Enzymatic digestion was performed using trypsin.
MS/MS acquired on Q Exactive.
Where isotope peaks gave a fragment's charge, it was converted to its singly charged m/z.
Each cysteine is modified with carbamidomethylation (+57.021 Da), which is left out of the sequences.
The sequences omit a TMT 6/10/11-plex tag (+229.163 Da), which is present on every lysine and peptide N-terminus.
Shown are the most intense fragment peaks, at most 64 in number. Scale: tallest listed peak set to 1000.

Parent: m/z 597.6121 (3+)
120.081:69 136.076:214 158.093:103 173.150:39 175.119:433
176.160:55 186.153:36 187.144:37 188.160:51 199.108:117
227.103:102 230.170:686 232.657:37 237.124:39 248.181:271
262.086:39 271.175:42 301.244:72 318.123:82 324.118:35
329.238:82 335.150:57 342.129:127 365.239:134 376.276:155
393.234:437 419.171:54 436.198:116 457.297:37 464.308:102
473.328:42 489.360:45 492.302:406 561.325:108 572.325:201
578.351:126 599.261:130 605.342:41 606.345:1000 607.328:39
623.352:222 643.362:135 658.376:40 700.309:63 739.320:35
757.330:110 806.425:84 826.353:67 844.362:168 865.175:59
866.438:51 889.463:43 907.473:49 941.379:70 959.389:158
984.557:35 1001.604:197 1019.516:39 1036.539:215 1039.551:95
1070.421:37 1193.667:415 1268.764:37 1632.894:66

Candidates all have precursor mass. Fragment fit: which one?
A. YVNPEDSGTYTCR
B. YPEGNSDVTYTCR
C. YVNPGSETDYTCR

A

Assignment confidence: confident, 99%
Fragment assignments:
- 136.076: imm(Y)
- 158.093: y_1-NH3
- 175.119: y_1
- 199.108: PE-CO internal
- 227.103: PE internal
- 230.170: intact tag
- 262.086: TC internal
- 318.123: y_2-NH3
- 324.118: PED-H2O internal
- 335.150: y_2
- 342.129: PED internal
- 365.239: a_1
- 393.234: b_1
- 419.171: y_3-NH3
- 436.198: y_3
- 464.308: a_2
- 492.302: b_2
- 578.351: a_3
- 599.261: y_4
- 606.345: b_3
- 700.309: y_5
- 739.320: y_6-H2O
- 757.330: y_6
- 826.353: y_7-H2O
- 844.362: y_7
- 941.379: y_8-H2O
- 959.389: y_8
- 1070.421: y_9-H2O